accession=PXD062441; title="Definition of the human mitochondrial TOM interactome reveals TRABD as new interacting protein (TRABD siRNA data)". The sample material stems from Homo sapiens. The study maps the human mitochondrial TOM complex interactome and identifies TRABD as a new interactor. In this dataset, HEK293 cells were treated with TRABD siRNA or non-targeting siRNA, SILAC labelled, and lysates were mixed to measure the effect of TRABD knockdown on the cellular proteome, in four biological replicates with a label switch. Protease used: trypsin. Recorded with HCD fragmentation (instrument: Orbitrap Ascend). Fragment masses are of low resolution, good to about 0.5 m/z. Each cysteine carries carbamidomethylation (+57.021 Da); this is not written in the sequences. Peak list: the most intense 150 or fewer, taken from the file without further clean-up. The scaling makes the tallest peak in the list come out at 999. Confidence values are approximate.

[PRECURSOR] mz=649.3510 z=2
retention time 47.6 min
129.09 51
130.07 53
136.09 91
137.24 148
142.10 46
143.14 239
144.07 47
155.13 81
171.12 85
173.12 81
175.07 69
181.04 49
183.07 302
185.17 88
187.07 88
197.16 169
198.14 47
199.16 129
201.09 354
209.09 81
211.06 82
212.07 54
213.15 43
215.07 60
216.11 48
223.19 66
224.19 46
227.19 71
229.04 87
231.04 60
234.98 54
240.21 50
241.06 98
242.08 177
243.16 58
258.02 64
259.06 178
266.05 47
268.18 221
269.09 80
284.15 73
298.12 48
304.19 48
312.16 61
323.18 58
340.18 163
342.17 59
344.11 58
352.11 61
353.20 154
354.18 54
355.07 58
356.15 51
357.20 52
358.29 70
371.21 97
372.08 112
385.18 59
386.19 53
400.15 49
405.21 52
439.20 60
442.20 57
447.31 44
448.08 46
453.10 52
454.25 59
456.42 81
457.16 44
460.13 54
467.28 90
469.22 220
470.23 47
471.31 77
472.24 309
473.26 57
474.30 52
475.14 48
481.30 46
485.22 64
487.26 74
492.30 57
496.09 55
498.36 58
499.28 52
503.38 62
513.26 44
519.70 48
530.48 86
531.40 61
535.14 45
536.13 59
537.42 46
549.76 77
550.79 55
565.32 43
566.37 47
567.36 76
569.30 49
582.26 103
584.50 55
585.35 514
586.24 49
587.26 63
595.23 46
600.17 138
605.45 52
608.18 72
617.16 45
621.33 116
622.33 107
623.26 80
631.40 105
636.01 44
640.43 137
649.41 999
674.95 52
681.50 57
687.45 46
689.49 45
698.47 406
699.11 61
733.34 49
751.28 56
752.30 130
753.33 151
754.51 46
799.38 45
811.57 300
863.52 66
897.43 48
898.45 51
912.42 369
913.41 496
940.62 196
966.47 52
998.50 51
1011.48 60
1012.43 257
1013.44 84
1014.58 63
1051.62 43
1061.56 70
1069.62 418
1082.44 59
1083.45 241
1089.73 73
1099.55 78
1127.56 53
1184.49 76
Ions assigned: 155.13 (y1), 201.09 (a2), 242.08 (y2), 340.18 (b3-H2O), 353.20 (y3-H2O), 371.21 (y3), 454.25 (y4-H2O), 469.22 (b4-H2O), 470.23 (b4-H2O iso1), 472.24 (y4), 473.26 (y4 iso1), 487.26 (b4), 567.36 (y5-H2O), 582.26 (b5-H2O), 585.35 (y5), 586.24 (y5 iso1), 640.43 (p-H2O(2+)), 698.47 (y6), 811.57 (y7), 940.62 (y8), 1051.62 (y9-H2O), 1069.62 (y9)
Peptide call: EVEELILTESK(+8)
Estimated confidence: 99%
Modifications: a heavy SILAC label on K11
Elemental formula: C50[13C]6H96N10[15N]2O22
Explained intensity: 27%
Protein match: Apoptosis inhibitor 5 (API5, Q9BZZ5)
Residues: 170-180
Observed mass: 1296.687 Da